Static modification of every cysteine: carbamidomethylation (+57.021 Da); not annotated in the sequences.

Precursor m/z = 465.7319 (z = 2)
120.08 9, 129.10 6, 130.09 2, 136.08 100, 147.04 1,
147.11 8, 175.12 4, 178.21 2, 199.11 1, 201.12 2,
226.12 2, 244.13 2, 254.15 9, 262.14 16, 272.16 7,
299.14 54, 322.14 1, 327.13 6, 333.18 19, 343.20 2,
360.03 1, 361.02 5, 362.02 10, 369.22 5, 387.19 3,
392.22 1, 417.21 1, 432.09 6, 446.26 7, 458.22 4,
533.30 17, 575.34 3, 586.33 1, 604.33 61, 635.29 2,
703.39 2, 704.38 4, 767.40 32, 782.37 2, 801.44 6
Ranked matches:
1) YYASLADK [99%]
Modifications: none; Chemical formula: C43H63N9O14; Intensity explained: 83%; Bond coverage: 7 of 7; Organism: Trichoplusia ni; Order taken from the database: none
Matched peaks:
136.08: imm(Y)
604.33: y6
299.14: a2
767.40: y7
333.18: y3
533.30: y5
262.14: y2
254.15: internal ASL-H2O
147.11: y1
446.26: y4
272.16: internal ASL
327.13: b2
129.10: y1-H2O
387.19: internal SLAD
244.13: y2-H2O
201.12: internal SL
130.09: y1-NH3
343.20: internal ASLA
586.33: y6-H2O
322.14: internal YAS

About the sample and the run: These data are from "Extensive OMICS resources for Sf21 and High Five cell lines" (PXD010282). Species in the dataset: Spodoptera frugiperda and Trichoplusia ni. Sample details: strain: High Five; material: cells; extract: tryptic peptides, high pH reversed-phase prefractionated; method: MaxQuant Andromeda peak list, HCD FTMS. Cleaved with trypsin. The software merged each recognised isotope cluster into one peak at charge 1.